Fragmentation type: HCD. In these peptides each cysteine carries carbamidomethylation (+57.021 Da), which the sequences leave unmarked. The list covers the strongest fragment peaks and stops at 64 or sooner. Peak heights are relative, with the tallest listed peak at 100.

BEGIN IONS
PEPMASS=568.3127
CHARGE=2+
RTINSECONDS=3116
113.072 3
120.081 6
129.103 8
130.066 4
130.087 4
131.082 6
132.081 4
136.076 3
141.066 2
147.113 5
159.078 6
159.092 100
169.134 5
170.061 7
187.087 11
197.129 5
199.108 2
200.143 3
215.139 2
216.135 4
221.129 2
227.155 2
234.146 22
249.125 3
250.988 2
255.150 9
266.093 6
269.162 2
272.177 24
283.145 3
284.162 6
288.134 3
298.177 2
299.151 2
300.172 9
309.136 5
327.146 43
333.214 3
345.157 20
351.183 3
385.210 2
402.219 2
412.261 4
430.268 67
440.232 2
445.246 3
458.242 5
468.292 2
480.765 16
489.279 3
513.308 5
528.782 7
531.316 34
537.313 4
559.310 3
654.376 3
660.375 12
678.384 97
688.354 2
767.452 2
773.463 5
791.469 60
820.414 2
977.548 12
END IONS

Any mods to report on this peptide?
No.

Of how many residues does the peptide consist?
Residues: 10.

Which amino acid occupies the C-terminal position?
Lysine (K)

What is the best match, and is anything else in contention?
GTWLFTPVSK, probability 99%

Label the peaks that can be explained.
y1 +K = 147.113, y2 +S = 234.146, y3 +V = 333.214, y4 +P = 430.268, y5 +T = 531.316, y6 +F = 678.384, y7 +L = 791.469, y8 +W = 977.548, y8(2+) = 489.279, b2 +GT = 159.078, b3 +W = 345.157, b4 +L = 458.242, y1-18 = 129.103, y1-17 = 130.087, y2-18 = 216.135, y4-18 = 412.261, y5-18 = 513.308, y6-18 = 660.375, y7-18 = 773.463, y8-17(2+) = 480.765, b2-18 = 141.066, b3-18 = 327.146, b4-18 = 440.232, b6-18 = 688.354, a2 = 131.082, precursor-18(2+) = 559.310, int(PV-28) = 169.134, int(PV) = 197.129, int(TP) = 199.108, int(FT-28) = 221.129, int(FT) = 249.125, int(WL-28) = 272.177, int(PVS) = 284.162, int(TW) = 288.134, int(TPV) = 298.177, int(WL) = 300.172, int(TPVS) = 385.210, int(FTPV) = 445.246, Imm-F = 120.081, Imm-W = 159.092

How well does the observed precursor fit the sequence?
The error is +3.1 ppm relative to the theoretical m/z of 568.3109.

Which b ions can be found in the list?
b2, b3 and b4.